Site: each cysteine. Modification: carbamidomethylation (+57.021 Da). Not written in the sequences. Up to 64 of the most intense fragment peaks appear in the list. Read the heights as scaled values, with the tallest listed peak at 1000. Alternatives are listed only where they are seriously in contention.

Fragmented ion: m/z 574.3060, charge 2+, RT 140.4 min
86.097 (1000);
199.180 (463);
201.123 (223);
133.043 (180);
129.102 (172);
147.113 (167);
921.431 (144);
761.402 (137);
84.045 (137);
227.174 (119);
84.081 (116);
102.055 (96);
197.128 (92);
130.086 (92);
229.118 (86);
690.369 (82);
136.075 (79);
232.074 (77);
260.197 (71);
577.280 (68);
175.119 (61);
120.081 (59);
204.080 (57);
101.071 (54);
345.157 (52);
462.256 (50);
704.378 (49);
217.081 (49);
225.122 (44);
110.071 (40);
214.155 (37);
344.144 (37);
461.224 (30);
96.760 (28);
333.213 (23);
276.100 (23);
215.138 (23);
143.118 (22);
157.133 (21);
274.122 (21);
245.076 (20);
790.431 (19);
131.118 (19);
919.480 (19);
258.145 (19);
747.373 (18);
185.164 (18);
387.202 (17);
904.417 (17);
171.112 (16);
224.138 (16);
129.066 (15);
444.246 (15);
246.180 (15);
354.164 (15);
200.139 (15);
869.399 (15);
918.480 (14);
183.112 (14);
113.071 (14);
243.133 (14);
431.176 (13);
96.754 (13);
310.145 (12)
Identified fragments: 147.113 [y1] | 246.180 [y2] | 333.213 [y3] | 462.256 [y4] | 577.280 [y5] | 690.369 [y6] | 761.402 [y7] | 921.431 [y8] | 461.224 [y8 2+] | 227.174 [b2] | 387.202 [b3] | 129.102 [y1-H2O] | 130.086 [y1-NH3] | 444.246 [y4-H2O] | 904.417 [y8-NH3] | 199.180 [a2] | 201.123 [internal-ID-CO] | 204.080 [internal-CA-CO] | 217.081 [internal-ES] | 229.118 [internal-ID] | 232.074 [internal-CA] | 245.076 [internal-DE] | 274.122 [internal-LC] | 345.157 [internal-LCA] | 431.176 [internal-DESV] | 84.045 [immonium E-H2O] | 84.081 [immonium K-NH3] | 86.097 [immonium L/I] | 102.055 [immonium E] | 133.043 [immonium C(cam)]
Shortlist:
1) LLCAIDESVK - near certain
Modifications: only the fixed ones
Molecular formula: C49H86N12O17S
Calculated mass: 1146.5955 Da
Precursor error: +1.7 ppm
Explained intensity: 78%
Bonds covered: 8 of 9
Protein: AD domain-containing protein (TRIADDRAFT_63807, B3RQN9)
Neutral mass: 1146.597 Da
Residues the ladder does not order: none

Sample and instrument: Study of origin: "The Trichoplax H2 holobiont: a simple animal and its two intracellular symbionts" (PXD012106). Sample organism: Trichoplax sp. H2. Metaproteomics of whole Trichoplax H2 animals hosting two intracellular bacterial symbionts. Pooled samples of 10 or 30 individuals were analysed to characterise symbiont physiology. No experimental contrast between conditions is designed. Conditions of this sample: material: whole animals. The peptides come from proteins digested with trypsin. Mass spectrometer: Q Exactive. Fragmentation method: HCD.